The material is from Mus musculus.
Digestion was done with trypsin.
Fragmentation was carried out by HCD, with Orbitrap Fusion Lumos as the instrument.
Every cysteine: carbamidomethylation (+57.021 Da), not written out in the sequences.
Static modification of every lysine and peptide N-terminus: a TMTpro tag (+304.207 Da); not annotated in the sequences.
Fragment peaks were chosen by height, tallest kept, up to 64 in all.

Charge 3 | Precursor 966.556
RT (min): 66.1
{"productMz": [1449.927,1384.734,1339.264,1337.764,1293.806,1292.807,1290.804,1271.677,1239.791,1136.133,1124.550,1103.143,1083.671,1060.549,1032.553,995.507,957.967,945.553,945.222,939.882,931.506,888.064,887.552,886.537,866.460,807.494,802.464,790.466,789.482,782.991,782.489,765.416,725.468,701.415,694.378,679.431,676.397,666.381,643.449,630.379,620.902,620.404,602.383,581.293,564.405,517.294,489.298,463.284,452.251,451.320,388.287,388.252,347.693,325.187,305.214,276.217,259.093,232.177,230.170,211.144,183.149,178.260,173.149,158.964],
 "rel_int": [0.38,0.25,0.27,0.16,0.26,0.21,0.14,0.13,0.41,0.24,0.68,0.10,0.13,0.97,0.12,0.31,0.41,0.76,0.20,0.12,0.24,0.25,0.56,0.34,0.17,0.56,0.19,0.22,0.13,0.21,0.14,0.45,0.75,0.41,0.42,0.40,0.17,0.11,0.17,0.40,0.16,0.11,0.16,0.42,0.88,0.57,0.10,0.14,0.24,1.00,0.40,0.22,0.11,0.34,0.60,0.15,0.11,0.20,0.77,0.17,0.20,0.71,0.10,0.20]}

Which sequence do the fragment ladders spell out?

Converting the precursor at m/z 966.556 (3+) to neutral mass gives 2896.646 Da.

Series: y; read from: C-terminus; start: water plus a proton (19.018):
y1 451.320: +432.302 = K(+304.21)
y2 564.405: +113.085 = L/I
y3 679.431: +115.026 = D
y4 807.494: +128.063 = Q
y5 1239.791: +432.297 = K(+304.21)
y7 1449.927: +210.136 = possibly L/I + P (order not shown)
Mass difference, last y ion to MH+: 1447.73 = a gap of unknown composition

The b series goes from the N-terminus, and its starting value is a proton (1.007):
b1 452.251: +451.244 = M(+15.99) with the terminal +304.21
b2 581.293: +129.042 = E
b3 694.378: +113.085 = L/I
b4 765.416: +71.038 = A
b5 866.460: +101.044 = T
b6 995.507: +129.047 = E
b7 1124.550: +129.043 = E

Across the two ladders, b 1124.550 to the complement of y 1449.927: 324.18 = a gap of unknown composition

Together the steps give M[+15.9949]ELATEE[gap 324.18][gap 210.136]KQDLK, with each open stretch written as its mass. Any L could be I.

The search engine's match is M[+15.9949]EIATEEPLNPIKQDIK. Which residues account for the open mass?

324.18: PLN, 324.180 by calculation
210.136: PI, 210.137 by calculation
Peptide mass: 2896.640 Da (calculated).

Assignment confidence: 99%
Marked peaks: 451.320: y1, 564.405: y2, 679.431: y3, 807.494: y4, 1239.791: y5, 620.404: y5^2, 1449.927: y7, 725.468: y7^2, 782.489: y8^2, 887.552: y10^2, 452.251: b1, 581.293: b2, 694.378: b3, 765.416: b4, 866.460: b5, 995.507: b6, 1124.550: b7, 789.482: y4-H2O, 790.466: y4-NH3, 517.294: b2-CH4SO, 630.379: b3-CH4SO, 701.415: b4-CH4SO, 802.464: b5-CH4SO, 931.506: b6-CH4SO, 1060.549: b7-CH4SO, 1384.734: b10-CH4SO, 666.381: a3, 945.222: parent-CH4SO^3, 183.149: internal-PL-CO, 211.144: internal-PL, 259.093: internal-EE, 325.187: internal-PLN, 643.449: internal-PIK, 676.397: internal-KQD, 886.537: internal-PIKQD, 305.214: cleaved tag, 620.902: y5^2 M+1, 782.991: y8^2 M+1